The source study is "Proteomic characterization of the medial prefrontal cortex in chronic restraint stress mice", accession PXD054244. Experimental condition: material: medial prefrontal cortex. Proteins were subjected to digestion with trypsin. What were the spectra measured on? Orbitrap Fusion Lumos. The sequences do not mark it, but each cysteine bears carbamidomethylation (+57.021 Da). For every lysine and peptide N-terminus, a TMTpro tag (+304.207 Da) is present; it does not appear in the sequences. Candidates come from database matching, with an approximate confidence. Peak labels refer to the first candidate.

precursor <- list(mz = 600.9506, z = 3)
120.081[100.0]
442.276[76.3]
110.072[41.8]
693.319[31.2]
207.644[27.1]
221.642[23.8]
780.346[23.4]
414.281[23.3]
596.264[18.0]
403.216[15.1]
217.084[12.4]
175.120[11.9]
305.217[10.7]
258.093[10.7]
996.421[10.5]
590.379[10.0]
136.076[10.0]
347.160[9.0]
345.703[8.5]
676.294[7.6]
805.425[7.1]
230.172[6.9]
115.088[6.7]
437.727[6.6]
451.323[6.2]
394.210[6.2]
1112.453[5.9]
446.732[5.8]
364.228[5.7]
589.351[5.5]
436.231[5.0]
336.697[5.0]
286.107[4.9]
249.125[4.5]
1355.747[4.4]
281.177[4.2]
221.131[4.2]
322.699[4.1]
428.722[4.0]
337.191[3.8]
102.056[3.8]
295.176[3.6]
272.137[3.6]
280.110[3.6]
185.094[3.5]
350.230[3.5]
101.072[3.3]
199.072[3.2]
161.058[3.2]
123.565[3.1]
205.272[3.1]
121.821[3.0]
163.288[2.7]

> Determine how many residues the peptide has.
Length: 12 residues.

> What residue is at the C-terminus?
R, arginine.

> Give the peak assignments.
| m/z | ion |
|---|---|
| 175.120 | y1 +R |
| 436.231 | y3 +FN |
| 596.264 | y4 +C |
| 693.319 | y5 +P |
| 347.160 | y5^2 |
| 780.346 | y6 +S |
| 996.421 | y8 +SE |
| 442.276 | b1 +H |
| 221.642 | b1^2 |
| 589.351 | b2 +F |
| 295.176 | b2^2 |
| 345.703 | b3^2 +T |
| 805.425 | b4 +D |
| 403.216 | b4^2 |
| 446.732 | b5^2 +S |
| 272.137 | y2-17 |
| 676.294 | y5-17 |
| 336.697 | b3-18^2 |
| 394.210 | b4-18^2 |
| 437.727 | b5-18^2 |
| 414.281 | a1 |
| 185.094 | internal SP |
| 199.072 | internal TD-18 |
| 217.084 | internal TD |
| 221.131 | internal FT-28 |
| 249.125 | internal FT |
| 258.093 | internal PC |
| 102.056 | imm(E) |
| 110.072 | imm(H) |
| 120.081 | imm(F) |
| 305.217 | whole tag |

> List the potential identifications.
HFTDSESPCFNR
Match confidence: 99%

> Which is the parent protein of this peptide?
E3 ubiquitin-protein ligase RNF14 (Rnf14, Q9JI90), residues 446 to 457.

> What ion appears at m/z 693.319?
m/z 693.319 is y5: the last 5 residues (PCFNR), charge 1+.

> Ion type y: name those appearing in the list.
y1, y3, y4, y5, y6 and y8.